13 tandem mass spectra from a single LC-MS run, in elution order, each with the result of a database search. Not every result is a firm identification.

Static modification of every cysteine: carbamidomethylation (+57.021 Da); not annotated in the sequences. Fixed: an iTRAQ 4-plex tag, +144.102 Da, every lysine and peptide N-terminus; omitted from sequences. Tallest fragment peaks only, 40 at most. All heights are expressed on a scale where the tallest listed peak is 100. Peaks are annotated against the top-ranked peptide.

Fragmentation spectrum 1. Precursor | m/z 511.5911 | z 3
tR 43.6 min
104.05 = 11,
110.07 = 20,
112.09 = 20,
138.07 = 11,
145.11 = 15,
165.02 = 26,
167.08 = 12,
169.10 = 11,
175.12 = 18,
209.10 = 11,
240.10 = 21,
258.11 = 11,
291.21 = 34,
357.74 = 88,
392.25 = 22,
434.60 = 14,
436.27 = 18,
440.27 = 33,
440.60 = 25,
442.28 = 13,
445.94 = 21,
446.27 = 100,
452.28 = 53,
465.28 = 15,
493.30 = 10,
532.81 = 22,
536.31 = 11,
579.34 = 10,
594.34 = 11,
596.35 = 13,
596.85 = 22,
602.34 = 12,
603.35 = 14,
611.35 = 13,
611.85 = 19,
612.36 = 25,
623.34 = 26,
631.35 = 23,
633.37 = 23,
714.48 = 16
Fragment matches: 112.09 immonium R-NH3; 145.11 tag ion; 291.21 y1; 357.74 y5^2; 392.25 y6-H3PO4^2; 714.48 y5
First choice: S(+79.97)RPSS(+79.97)PAVRK
Probability correct: 65%
Alternative assignments: SRPS(+79.97)S(+79.97)PAVRK - 25%
The fragments leave the site open.

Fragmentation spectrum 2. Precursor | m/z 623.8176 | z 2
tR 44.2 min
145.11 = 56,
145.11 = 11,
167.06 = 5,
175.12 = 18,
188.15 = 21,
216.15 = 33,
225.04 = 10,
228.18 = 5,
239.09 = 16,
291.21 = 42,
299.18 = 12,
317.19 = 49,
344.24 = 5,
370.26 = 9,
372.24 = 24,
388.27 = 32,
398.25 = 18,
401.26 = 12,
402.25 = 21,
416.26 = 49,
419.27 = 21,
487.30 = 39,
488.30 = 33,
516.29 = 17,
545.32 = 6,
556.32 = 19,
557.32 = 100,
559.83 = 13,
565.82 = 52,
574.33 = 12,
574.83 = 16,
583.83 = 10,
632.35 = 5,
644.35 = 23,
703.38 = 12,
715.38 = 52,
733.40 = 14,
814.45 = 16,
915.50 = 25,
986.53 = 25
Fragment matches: 145.11 tag ion; 188.15 a1; 216.15 b1; 291.21 y1; 299.18 b2-H2O; 317.19 b2; 388.27 a3; 398.25 b3-H2O; 401.26 y2-H2O; 402.25 y2-NH3; 416.26 b3; 419.27 y2; 487.30 b4; 488.30 y3-H3PO4; 556.32 b5-H2O; 574.33 b5; 574.83 parent-H3PO4^2; 733.40 y6-H3PO4
First choice: ATVASSS(+79.97)QK
Probability correct: 90%
Alternative assignments: ATVASS(+79.97)SQK - 5%
The fragments leave the site open.

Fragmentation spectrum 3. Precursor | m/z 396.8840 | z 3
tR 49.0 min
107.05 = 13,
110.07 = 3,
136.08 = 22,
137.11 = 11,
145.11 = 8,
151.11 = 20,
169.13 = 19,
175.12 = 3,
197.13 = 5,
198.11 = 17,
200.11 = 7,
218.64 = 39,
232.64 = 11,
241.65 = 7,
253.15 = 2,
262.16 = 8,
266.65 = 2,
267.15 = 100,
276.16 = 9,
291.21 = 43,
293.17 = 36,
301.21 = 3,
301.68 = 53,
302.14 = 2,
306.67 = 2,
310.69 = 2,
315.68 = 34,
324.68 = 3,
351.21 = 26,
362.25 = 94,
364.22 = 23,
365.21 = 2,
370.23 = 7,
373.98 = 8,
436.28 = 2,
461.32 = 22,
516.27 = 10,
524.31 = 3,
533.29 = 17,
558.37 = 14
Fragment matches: 136.08 immonium Y; 145.11 tag ion; 151.11 b1^2; 169.13 int PV-CO; 197.13 int PV; 232.64 b2^2; 267.15 b3-H3PO4^2; 291.21 y1; 301.21 b1; 315.68 b4-H3PO4^2; 362.25 y2; 364.22 parent-H3PO4^3; 365.21 b5-H3PO4^2; 436.28 a2; 461.32 y3; 533.29 b3-H3PO4; 558.37 y4
First choice: RYS(+79.97)PVAK
Probability correct: 99%

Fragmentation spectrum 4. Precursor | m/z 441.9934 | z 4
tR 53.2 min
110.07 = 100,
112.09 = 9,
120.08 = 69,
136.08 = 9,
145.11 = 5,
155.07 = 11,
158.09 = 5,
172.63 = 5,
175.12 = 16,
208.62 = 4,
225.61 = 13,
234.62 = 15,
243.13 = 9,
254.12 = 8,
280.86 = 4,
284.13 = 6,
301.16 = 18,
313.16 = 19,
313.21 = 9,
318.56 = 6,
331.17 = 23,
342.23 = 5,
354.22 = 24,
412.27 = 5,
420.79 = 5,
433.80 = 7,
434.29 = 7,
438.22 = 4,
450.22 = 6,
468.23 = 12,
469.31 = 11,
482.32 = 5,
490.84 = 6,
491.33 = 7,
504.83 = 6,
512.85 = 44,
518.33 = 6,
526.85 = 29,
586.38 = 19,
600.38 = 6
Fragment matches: 110.07 immonium H; 112.09 immonium R-NH3; 120.08 immonium F; 145.11 tag ion; 158.09 y1-NH3; 175.12 y1; 234.62 y4-H3PO4^2; 331.17 y3-H3PO4; 433.80 b5-H2O^2; 434.29 b5-NH3^2; 468.23 y4-H3PO4; 482.32 b6-H2O^2; 491.33 b6^2; 518.33 b7-NH3^2; 526.85 b7^2; 600.38 b8^2
First choice: LKRPTPAFHSS(+79.97)R
Probability correct: 60%
Alternative assignments: LKRPTPAFHS(+79.97)SR - 30%
The fragments leave the site open.

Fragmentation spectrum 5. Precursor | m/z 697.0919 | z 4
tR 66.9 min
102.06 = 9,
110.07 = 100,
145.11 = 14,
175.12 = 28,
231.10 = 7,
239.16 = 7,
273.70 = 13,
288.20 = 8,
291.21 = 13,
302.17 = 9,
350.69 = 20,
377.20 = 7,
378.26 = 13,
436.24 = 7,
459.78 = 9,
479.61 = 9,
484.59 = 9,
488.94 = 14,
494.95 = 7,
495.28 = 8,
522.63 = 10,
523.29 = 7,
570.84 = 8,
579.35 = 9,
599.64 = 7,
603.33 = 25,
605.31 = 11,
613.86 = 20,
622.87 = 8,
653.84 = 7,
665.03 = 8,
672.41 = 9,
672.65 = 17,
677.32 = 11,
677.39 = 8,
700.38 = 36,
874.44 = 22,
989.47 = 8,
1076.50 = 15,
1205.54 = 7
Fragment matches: 102.06 immonium E; 110.07 immonium H; 145.11 tag ion; 175.12 y1; 231.10 int TE; 302.17 y5^2; 350.69 y6^2; 378.26 b4-H3PO4^2; 579.35 b8-H3PO4^2; 603.33 y5; 622.87 b9-H3PO4^2; 700.38 y6; 874.44 y8; 989.47 y9; 1076.50 y10; 1205.54 y11
First choice: KRLS(+79.97)VSESSHTESDSSPPMTVR
Probability correct: 80%
Alternative assignments: KRLSVS(+79.97)ESSHTESDSSPPMTVR - 5%; KRLSVSES(+79.97)SHTESDSSPPMTVR - 5%
The fragments leave the site open.

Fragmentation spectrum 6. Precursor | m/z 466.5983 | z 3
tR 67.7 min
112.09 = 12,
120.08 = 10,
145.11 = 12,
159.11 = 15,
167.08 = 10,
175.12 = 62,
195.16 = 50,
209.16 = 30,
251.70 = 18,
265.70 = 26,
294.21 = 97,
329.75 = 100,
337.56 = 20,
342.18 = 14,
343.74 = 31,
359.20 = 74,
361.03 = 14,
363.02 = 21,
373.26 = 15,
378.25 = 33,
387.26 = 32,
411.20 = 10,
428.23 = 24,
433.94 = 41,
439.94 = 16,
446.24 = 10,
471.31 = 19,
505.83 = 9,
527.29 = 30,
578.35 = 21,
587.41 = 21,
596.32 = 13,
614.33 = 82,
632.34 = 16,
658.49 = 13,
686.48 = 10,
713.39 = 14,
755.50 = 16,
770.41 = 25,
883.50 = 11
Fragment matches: 112.09 immonium R-NH3; 145.11 tag ion; 175.12 y1; 209.16 b1^2; 265.70 b2^2; 294.21 b3^2; 342.18 y3-NH3; 343.74 b4^2; 359.20 y3; 378.25 b5-H2O^2; 387.26 b5^2; 428.23 y4-H3PO4; 433.94 parent-H3PO4^3; 471.31 b7-H3PO4^2; 527.29 y5-H3PO4; 587.41 b3; 614.33 y6-H3PO4; 658.49 a4; 686.48 b4; 713.39 y7-H3PO4; 755.50 b5-H2O; 770.41 y8-H3PO4; 883.50 y9-H3PO4
First choice: KLGVSVS(+79.97)PSR
Probability correct: 95%

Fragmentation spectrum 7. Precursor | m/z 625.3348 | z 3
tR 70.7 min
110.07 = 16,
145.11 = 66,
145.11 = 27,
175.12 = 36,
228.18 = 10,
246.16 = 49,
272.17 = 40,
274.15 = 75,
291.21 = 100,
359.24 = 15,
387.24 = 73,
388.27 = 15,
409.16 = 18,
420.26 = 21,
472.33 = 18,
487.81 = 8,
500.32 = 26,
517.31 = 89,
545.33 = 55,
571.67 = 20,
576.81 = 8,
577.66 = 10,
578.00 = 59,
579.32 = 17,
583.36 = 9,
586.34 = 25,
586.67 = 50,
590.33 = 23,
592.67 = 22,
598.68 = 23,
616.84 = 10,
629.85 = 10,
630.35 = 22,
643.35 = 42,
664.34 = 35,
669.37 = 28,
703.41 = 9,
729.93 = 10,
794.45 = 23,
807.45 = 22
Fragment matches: 145.11 tag ion; 246.16 a1; 274.15 b1; 291.21 y1; 359.24 a2; 387.24 b2; 420.26 y2; 472.33 a3; 487.81 b6^2; 500.32 b3; 517.31 y3; 545.33 b7^2; 583.36 b4-H2O; 586.34 y4-H3PO4; 590.33 int TTKD; 592.67 parent-H3PO4^3; 630.35 b9-H3PO4^2
First choice: ELITTKDTS(+79.97)PEK
Probability correct: 95%
Alternative assignments: ELITTKDT(+79.97)SPEK - 5%
The fragments leave the site open.

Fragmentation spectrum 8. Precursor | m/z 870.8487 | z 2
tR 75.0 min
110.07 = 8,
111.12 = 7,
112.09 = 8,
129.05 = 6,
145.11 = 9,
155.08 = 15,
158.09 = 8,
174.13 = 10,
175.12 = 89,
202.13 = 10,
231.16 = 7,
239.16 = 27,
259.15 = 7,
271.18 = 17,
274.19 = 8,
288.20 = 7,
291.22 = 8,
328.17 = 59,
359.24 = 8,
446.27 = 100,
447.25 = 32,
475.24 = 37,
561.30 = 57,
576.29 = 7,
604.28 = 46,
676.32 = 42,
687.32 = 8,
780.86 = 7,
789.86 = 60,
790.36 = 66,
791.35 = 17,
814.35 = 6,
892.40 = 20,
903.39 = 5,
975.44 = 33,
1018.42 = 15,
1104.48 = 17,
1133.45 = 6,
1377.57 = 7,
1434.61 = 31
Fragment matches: 112.09 immonium R-NH3; 145.11 tag ion; 158.09 y1-NH3; 174.13 a1; 175.12 y1; 202.13 b1; 231.16 a2; 259.15 b2; 271.18 y2-NH3; 288.20 y2; 328.17 b3-H3PO4; 359.24 y3; 446.27 y4; 475.24 b4-H3PO4; 561.30 y5; 604.28 b5-H3PO4; 676.32 y6; 791.35 y7; 892.40 y8; 975.44 y9-CH4SO; 1104.48 y10-CH4SO
First choice: GGS(+79.97)FEM(+15.99)TDDDSAIR
Probability correct: 99%

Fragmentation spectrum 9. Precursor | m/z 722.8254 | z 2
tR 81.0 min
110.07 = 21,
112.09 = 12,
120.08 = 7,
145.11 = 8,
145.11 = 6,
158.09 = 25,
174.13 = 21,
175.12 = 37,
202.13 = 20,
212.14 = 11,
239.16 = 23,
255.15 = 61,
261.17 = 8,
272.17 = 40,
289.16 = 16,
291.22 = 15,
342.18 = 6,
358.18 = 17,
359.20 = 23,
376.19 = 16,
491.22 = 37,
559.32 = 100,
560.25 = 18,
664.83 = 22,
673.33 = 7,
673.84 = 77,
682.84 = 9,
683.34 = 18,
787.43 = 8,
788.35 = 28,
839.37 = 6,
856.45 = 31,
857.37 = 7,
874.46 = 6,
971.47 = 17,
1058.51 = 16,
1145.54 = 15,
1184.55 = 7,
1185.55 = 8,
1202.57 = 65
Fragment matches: 112.09 immonium R-NH3; 145.11 tag ion; 158.09 y1-NH3; 174.13 a1; 175.12 y1; 202.13 b1; 255.15 y2-NH3; 261.17 a2; 272.17 y2; 289.16 b2; 342.18 y3-NH3; 358.18 b3-H2O; 359.20 y3; 376.19 b3; 491.22 b4; 559.32 y5; 560.25 b5-H3PO4; 673.33 b6-H3PO4; 673.84 parent-H3PO4^2; 787.43 y7; 788.35 b7-H3PO4; 856.45 y8-H3PO4; 971.47 y9-H3PO4; 1058.51 y10-H3PO4; 1145.54 y11-H3PO4
First choice: GSSDS(+79.97)LDSLSPR
Probability correct: 99%

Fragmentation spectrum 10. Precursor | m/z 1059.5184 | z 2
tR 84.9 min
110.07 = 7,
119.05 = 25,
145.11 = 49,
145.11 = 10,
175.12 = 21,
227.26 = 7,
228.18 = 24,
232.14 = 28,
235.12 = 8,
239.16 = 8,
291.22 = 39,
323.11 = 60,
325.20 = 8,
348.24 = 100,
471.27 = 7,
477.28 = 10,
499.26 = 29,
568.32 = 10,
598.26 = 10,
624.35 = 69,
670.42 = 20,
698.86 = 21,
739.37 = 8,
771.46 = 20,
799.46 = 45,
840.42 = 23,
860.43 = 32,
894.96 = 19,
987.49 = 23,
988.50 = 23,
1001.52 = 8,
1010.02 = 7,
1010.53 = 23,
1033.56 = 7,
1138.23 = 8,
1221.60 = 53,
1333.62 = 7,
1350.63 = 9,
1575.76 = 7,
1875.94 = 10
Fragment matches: 110.07 immonium H; 145.11 tag ion; 232.14 b1; 235.12 int PH; 291.22 y1; 348.24 y2; 477.28 y3; 598.26 int PHFTD; 624.35 y4; 670.42 b4-H3PO4; 698.86 b10-H3PO4^2; 739.37 y5; 799.46 b5-H3PO4; 840.42 y6; 894.96 y13-H3PO4^2; 987.49 y7; 1010.53 parent-H3PO4^2; 1033.56 b7-H3PO4; 1221.60 y9; 1333.62 y10-NH3; 1350.63 y10
First choice: SPS(+79.97)KEPHFTDFEGK
Probability correct: 98%

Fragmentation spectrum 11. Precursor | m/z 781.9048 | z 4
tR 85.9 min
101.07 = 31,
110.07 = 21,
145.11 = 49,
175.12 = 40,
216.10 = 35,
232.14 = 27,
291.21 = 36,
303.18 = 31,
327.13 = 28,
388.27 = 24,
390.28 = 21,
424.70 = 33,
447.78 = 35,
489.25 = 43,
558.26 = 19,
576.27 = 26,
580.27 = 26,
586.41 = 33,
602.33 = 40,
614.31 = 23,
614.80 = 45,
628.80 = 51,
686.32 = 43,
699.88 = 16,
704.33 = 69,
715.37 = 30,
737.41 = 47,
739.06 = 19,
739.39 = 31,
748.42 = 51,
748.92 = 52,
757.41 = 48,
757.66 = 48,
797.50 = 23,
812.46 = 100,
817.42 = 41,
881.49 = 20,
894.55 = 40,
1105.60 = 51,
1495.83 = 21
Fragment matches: 101.07 immonium Q; 145.11 tag ion; 175.12 y1; 216.10 int SQ; 232.14 b1; 303.18 y3; 489.25 b3; 558.26 b4-H2O; 576.27 b4; 602.33 y6; 686.32 b5-H2O; 704.33 b5; 748.42 y14-H3PO4^2; 748.92 y14-H3PO4^2+i; 757.41 parent-H3PO4^4; 757.66 parent-H3PO4^4+i; 812.46 y8; 817.42 b6; 881.49 y9-H3PO4; 1105.60 y19-H3PO4^2; 1495.83 y14-H3PO4
First choice: SQESQLPEESKPASSKS(+79.97)PLGLEAGR
Probability correct: 80%

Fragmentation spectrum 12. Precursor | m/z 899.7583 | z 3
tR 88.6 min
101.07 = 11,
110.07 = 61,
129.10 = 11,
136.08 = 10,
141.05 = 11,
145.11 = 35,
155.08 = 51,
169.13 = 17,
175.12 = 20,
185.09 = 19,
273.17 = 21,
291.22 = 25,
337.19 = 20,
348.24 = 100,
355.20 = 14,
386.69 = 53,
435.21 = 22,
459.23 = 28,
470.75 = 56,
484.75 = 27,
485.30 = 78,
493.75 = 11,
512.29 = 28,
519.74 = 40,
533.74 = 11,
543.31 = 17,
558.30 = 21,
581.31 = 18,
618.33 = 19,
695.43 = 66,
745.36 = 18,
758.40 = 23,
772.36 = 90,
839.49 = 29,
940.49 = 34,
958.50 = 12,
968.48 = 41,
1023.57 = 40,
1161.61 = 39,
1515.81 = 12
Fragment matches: 101.07 immonium Q; 110.07 immonium H; 145.11 tag ion; 155.08 int PG; 185.09 int PS; 273.17 b1; 291.22 y1; 348.24 y2; 355.20 int PGLS; 386.69 b6-H3PO4^2; 435.21 b7-H3PO4^2; 484.75 b8-H3PO4^2; 485.30 y3; 512.29 y9^2; 533.74 b8^2; 543.31 b4; 618.33 b11-H3PO4^2; 695.43 y5; 772.36 b6-H3PO4; 839.49 y7; 968.48 b8-H3PO4; 1023.57 y9
First choice: QGGRCS(+79.97)PVPGLSSS(+79.97)PSGSPLHGK
Probability correct: 85%
Alternative assignments: QGGRCS(+79.97)PVPGLS(+79.97)SSPSGSPLHGK - 5%; QGGRCS(+79.97)PVPGLSS(+79.97)SPSGSPLHGK - 5%
The fragments leave the site open.

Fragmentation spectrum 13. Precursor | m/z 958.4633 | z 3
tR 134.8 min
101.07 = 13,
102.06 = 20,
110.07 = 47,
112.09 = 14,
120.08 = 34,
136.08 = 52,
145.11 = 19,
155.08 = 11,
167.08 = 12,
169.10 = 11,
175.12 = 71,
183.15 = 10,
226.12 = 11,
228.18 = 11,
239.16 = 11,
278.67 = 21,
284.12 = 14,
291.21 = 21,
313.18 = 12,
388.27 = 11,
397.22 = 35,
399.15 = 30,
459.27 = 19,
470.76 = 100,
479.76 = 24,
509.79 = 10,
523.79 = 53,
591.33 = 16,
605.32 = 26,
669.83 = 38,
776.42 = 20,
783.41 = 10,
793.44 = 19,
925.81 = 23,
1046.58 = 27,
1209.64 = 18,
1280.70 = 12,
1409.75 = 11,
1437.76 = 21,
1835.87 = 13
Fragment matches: 101.07 immonium Q; 102.06 immonium E; 112.09 immonium R-NH3; 120.08 immonium F; 136.08 immonium Y; 145.11 tag ion; 155.08 int PG; 169.10 int PA; 175.12 y1; 226.12 int PQ; 278.67 y4^2; 284.12 int EPG; 313.18 y5-H3PO4^2; 397.22 y7-H3PO4^2; 399.15 int PGED; 470.76 y8-H3PO4^2; 523.79 b7^2; 605.32 b8^2; 669.83 y12-H3PO4^2; 793.44 y7-H3PO4; 925.81 parent-H3PO4^3; 1046.58 b7; 1209.64 b8; 1409.75 a10; 1437.76 b10
First choice: LIRDFQEYVEPGEDFPAS(+79.97)PQRR
Probability correct: 90%

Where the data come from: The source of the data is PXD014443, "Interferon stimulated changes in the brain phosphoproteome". Derived from Mus musculus. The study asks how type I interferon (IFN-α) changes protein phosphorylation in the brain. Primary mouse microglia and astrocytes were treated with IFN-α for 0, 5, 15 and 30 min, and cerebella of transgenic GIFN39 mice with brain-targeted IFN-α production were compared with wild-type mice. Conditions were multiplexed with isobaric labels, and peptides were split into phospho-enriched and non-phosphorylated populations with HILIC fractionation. Sample conditions: material: primary astrocytes; extract: singly phosphorylated peptides; fraction: 2. The proteins underwent trypsin digestion. Source instrument: Q Exactive.